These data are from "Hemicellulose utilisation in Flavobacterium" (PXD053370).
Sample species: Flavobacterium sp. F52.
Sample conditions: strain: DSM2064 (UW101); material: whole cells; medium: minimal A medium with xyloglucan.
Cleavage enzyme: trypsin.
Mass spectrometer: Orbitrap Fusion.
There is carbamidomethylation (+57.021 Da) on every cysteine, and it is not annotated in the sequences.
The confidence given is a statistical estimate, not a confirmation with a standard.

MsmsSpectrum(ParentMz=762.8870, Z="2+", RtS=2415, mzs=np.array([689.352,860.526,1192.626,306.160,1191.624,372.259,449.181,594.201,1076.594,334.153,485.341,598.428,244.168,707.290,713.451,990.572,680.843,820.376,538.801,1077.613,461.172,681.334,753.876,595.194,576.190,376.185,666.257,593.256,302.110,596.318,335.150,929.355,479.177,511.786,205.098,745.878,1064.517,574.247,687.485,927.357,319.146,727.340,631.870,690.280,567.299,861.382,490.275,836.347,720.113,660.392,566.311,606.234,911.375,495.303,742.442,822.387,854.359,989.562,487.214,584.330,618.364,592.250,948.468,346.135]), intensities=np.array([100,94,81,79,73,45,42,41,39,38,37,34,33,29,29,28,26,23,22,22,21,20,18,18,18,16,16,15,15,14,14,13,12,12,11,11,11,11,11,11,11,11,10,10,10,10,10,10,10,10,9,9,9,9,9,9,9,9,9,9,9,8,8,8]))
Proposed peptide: FWDSEFDILKPK (prob. 0.99)
PTMs: none
Chemical formula: C74H105N15O20
Matched intensity: 59%
Backbone bonds with an ion: 10 of 11
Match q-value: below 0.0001
Residues whose order the peaks leave open: P11-K12
Fragment assignments: y(2)+ at 244.17 | int. WD at 302.11 | a(2)+ at 306.16 | b(2)+ at 334.15 | y(3)+ at 372.26 | int. FDI at 376.19 | b(3)+ at 449.18 | int. DSEF at 479.18 | y(4)+ at 485.34 | y(9)++ at 538.80 | y(10)++ at 596.32 | y(5)+ at 598.43 | y(11)++ at 689.35 | y(6)+ at 713.45 | precursor-H2O++ at 753.88 | y(7)+ at 860.53 | b(7)+ at 927.36 | y(8)+ at 989.56 | y(9)+ at 1076.59 | y(10)+ at 1191.62 | y(10)+ isotope at 1192.63